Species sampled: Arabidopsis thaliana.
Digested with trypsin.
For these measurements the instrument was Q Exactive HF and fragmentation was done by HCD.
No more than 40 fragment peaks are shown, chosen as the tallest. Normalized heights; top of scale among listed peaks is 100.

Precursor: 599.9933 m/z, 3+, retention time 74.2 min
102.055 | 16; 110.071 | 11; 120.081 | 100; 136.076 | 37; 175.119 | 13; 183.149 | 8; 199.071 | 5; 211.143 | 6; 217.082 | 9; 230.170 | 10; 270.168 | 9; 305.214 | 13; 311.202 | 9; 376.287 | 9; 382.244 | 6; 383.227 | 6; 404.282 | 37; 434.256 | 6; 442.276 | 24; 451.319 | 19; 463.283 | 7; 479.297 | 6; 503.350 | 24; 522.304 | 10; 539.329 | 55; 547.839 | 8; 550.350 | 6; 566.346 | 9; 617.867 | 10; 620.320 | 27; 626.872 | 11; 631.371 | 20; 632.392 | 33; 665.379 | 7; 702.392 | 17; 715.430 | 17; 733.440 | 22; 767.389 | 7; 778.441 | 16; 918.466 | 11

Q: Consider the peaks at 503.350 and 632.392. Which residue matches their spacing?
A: A gap of 129.042 fits glutamate (E), residue mass 129.043.

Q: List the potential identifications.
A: [TMTpro]-VVETFSEYPPLGR, probability 0.99

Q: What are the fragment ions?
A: 102.055 immonium E | 120.081 immonium F | 136.076 immonium Y | 175.119 y1 | 183.149 int(PL-28) | 199.071 int(SE-18) | 211.143 int(PL) | 217.082 int(SE) | 270.168 y5^2 | 305.214 whole tag | 376.287 a1 | 404.282 b1 | 442.276 y4 | 503.350 b2 | 522.304 y5-17 | 539.329 y5 | 632.392 b3 | 702.392 y6 | 715.430 b4-18 | 733.440 b4 | 918.466 y8